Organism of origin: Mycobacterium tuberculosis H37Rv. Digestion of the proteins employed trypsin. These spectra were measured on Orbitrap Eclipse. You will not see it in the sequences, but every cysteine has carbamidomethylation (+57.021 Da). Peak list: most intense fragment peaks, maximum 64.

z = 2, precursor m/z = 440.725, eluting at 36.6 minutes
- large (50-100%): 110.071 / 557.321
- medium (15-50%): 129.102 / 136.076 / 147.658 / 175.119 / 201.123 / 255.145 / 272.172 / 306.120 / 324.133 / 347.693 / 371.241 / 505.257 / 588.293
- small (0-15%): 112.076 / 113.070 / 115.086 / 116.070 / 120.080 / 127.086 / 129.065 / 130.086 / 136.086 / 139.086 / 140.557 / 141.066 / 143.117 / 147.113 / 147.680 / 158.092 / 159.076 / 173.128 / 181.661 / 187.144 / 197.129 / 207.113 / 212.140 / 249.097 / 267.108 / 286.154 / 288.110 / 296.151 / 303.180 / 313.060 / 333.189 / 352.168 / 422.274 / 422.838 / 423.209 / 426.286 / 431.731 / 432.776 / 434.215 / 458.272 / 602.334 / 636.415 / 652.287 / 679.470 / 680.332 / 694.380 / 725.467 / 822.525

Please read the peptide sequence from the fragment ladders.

For the precursor at m/z 440.725 in charge state 2+, the neutral mass is 879.435 Da.

For the y series, read from the C-terminus and start from water plus a proton (19.018):
y1 175.119: +156.101 = R
y2 272.172: +97.053 = P
y3 371.241: +99.069 = V
y4 557.321: +186.080 = W
y5 694.380: +137.059 = H
MH+ - last y ion: 186.06 = tentatively W, or A + D, or E + G, order unknown

Partial sequence: [gap 186.06]HWVPR.

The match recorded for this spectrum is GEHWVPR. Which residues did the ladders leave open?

- GE: calculated 186.064, observed 186.06
The whole peptide comes to 879.435 Da, against 879.435 measured.

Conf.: 99%
Fragment ions:
110.071  imm H
158.092  y1-NH3+
159.076  a2+
175.119  y1+
197.129  int(VP)
249.097  int(EH-H2O)
255.145  y2-NH3+
267.108  int(EH)
272.172  y2+
286.154  int(WV)
306.120  b3-H2O+
324.133  b3+
347.693  y5++
371.241  y3+
557.321  y4+
694.380  y5+